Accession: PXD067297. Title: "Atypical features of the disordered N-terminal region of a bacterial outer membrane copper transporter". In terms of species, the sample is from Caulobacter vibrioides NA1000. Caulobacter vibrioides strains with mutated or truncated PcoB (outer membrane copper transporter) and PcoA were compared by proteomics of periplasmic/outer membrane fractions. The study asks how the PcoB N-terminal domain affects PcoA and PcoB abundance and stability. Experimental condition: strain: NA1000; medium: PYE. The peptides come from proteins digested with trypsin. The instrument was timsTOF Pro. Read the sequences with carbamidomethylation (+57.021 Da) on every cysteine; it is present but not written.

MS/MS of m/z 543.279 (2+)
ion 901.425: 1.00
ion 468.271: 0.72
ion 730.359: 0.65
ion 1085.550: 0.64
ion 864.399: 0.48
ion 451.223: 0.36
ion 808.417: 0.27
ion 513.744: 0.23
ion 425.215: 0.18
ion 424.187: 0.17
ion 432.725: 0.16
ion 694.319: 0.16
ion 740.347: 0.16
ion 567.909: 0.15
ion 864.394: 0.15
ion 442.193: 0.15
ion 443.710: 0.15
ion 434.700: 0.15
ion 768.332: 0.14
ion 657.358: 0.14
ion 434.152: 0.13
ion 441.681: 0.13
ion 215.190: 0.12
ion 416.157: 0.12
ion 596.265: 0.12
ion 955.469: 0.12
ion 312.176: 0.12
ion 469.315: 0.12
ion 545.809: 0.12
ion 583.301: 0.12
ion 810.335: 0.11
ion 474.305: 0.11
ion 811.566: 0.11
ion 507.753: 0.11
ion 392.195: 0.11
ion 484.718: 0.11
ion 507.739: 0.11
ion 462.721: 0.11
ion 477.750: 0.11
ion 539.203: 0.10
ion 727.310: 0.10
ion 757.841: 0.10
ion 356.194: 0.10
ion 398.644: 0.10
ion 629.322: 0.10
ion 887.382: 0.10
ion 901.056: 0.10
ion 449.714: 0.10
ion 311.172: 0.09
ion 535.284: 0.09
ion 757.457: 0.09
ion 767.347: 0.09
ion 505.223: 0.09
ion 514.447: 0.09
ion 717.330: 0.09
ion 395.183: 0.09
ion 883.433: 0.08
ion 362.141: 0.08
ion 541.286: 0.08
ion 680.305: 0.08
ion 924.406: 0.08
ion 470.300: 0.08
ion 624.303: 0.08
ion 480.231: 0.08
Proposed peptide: ALGNFDGVHR, probability 0.99
Modified residues: none
Calculated monoisotopic mass: 1084.5414 Da
Explained intensity: 37%
Bonds covered: 6 of 9
Organism: Caulobacter vibrioides
Neutral mass: 1084.543 Da
Residues the ladder does not order: G3-N4, G7-V8, H9-R10
Marked peaks:
y_2: 312.176
b_4: 356.194
y_8^2: 451.223
y_4: 468.271
y_9^2: 507.753
y_5: 583.301
y_6: 730.359
y_8-H2O: 883.433
y_8: 901.425
precursor: 1085.550